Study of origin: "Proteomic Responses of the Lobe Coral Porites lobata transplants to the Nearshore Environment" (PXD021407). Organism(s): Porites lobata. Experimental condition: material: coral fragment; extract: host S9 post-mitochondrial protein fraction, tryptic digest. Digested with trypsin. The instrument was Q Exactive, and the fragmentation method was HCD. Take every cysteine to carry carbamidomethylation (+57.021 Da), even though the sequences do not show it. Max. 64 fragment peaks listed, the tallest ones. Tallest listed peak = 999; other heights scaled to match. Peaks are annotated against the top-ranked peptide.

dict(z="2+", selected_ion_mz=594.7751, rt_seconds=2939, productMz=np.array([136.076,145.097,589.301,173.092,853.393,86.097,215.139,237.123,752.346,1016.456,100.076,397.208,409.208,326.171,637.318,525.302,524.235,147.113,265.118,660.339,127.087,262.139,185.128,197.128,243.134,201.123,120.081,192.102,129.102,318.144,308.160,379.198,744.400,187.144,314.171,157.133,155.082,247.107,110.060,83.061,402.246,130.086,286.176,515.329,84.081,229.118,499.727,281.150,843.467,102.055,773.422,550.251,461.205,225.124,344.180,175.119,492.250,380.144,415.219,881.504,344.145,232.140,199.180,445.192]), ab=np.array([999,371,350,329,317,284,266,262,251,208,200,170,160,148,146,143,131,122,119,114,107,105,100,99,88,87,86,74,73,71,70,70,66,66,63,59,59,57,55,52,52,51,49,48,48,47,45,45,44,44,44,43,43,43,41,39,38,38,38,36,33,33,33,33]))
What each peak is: immonium Y = 136.076, a2 = 145.097, b2 = 173.092, y7 = 853.393, immonium L/I = 86.097, int(TY-CO) = 237.123, y6 = 752.346, y8 = 1016.456, y3 = 409.208, y5 = 637.318, y4 = 524.235, y1 = 147.113, int(TY) = 265.118, y2 = 262.139, int(DI-CO) = 201.123, immonium F = 120.081, y1-H2O = 129.102, b3-H2O = 318.144, a3 = 308.160, b2-H2O = 155.082, int(TY-H2O) = 247.107, y1-NH3 = 130.086, immonium K-NH3 = 84.081, int(DI) = 229.118, y8-H2O^2 = 499.727, y9-H2O^2 = 550.251, int(YTD) = 380.144, int(DID) = 344.145, int(TDID) = 445.192
ID: ATYTDIDFDK [0.99]
Modified residues: none
Monoisotopic mass: 1187.5346 Da
Precursor mass error: +0.9 ppm
Residues the ladder does not order: A1-T2
Probable second peptide in the scan: EITALAPPTM[Oxidation]K [z=2] - b2 = 243.134, b3 = 344.180, b4 = 415.219, y4 = 492.250, y5 = 589.301, y6 = 660.339, y7 = 773.422